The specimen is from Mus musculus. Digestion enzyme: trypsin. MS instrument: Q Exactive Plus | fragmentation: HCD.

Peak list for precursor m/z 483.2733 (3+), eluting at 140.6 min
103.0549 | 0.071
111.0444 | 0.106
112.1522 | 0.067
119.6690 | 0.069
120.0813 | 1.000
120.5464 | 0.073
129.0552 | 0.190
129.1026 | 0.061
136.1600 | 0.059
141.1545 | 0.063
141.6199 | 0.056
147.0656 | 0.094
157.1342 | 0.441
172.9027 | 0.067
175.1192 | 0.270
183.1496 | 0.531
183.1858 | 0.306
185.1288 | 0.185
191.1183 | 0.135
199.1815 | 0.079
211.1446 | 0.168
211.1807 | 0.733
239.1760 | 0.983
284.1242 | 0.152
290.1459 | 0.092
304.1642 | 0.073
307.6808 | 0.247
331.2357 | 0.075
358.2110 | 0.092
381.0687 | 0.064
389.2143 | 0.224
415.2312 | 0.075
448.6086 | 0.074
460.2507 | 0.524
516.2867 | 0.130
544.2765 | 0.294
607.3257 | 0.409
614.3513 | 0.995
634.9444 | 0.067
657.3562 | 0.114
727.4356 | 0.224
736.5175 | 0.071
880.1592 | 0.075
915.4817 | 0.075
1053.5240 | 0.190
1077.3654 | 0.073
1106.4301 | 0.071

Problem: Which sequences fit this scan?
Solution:
1. ALPIFGEIFAVDR | 0.99

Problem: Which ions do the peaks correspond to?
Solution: 120.08 imm(F); 157.13 a2; 175.12 y1; 185.13 b2; 290.15 y2; 304.16 y5 2+; 358.21 int. PIF; 389.21 y3; 415.23 int. PIFG; 460.25 y4; 544.28 int. PIFGE; 607.33 y5; 657.36 int. PIFGEI

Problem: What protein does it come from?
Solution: Ubiquitin carboxyl-terminal hydrolase 26 (Usp26, Q99MX1), residues 358 to 370.

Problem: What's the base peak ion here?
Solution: That's imm(F) at m/z 120.0813, in other words the immonium ion of phenylalanine.